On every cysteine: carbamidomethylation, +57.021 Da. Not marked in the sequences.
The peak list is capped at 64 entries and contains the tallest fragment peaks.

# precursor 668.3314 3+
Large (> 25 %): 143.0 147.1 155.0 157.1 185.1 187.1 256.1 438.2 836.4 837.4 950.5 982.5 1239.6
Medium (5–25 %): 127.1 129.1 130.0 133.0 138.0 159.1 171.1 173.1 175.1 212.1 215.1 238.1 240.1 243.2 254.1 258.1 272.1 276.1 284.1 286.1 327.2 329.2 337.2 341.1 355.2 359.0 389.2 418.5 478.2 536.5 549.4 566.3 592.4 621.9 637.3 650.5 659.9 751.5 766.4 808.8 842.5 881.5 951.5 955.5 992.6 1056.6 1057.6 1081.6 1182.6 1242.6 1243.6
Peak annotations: 147.1 is y1, 284.1 is y2, 341.1 is y3, 171.1 is y3++, 438.2 is y4, 566.3 is y5, 842.5 is y7, 955.5 is y8, 478.2 is y8++, 1056.6 is y9, 1242.6 is y10, 621.9 is y10++, 751.5 is y12++, 808.8 is y13++, 185.1 is b2, 286.1 is b3, 129.1 is y1-H2O, 157.1 is a2, 258.1 is a3, 159.1 is immonium W, 1057.6 is y9 M+1, 1243.6 is y10 M+1
Likeliest peptide: ALTTN[Deamidated]CVWTIEM[Oxidation]KPGHK, 98%
Chemical formula: C87H139N23O27S2 | Calculated monoisotopic mass: 2001.9652 Da | Explained intensity: 39% | Backbone bonds with an ion: 13 of 16 | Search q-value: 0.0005 | Precursor neutral mass: 2001.972 Da | Order taken from the database: A1-L2, C6-V7, E11-M12

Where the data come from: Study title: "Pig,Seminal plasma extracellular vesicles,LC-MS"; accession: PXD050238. Sample species: Sus scrofa domesticus. Conditions of this sample: strain: Yorkshire; material: seminal plasma extracellular vesicles; extract: ultracentrifugation-isolated vesicles, urea lysis, FASP trypsin digest. The protein sample was treated with trypsin for digestion. How were the spectra acquired? On Orbitrap Fusion, using HCD. MS2 resolution: low (0.5 m/z tolerance).